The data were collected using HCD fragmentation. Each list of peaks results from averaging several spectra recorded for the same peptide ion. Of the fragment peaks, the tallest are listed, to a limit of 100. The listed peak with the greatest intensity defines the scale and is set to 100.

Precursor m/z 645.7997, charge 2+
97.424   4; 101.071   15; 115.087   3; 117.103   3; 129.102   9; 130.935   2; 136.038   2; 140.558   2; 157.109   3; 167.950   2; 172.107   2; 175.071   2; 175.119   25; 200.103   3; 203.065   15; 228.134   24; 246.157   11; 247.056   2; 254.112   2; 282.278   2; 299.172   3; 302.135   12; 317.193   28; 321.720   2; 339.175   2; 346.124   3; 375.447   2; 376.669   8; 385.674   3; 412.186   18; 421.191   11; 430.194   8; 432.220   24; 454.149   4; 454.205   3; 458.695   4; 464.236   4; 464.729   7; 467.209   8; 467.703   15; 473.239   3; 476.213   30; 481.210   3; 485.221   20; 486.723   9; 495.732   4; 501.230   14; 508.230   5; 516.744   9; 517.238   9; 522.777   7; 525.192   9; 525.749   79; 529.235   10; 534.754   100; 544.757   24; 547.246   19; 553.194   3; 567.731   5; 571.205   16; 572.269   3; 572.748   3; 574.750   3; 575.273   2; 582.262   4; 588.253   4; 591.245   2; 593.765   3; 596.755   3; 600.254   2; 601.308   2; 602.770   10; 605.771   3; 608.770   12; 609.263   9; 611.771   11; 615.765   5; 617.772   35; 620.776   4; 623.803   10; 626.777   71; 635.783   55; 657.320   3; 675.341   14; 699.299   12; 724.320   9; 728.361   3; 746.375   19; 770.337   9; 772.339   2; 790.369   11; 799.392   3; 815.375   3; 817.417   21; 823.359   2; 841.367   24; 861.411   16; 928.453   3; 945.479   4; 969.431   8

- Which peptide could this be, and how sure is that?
  SDVQAAKDD(co2)AAR (secure)

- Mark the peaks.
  [(101.071, "Q immonium"), (157.109, "y1-H2O"), (175.071, "a2"), (175.119, "y1"), (203.065, "b2"), (246.157, "y2"), (299.172, "internal-VQA"), (302.135, "b3"), (317.193, "y3"), (412.186, "b4-H2O"), (430.194, "b4"), (473.239, "a5"), (476.213, "y4"), (486.723, "y9-NH3²⁺"), (501.230, "b5"), (572.269, "b6"), (591.245, "y5"), (593.765, "y11-NH3²⁺"), (790.369, "y7"), (815.375, "b8"), (861.411, "y8")]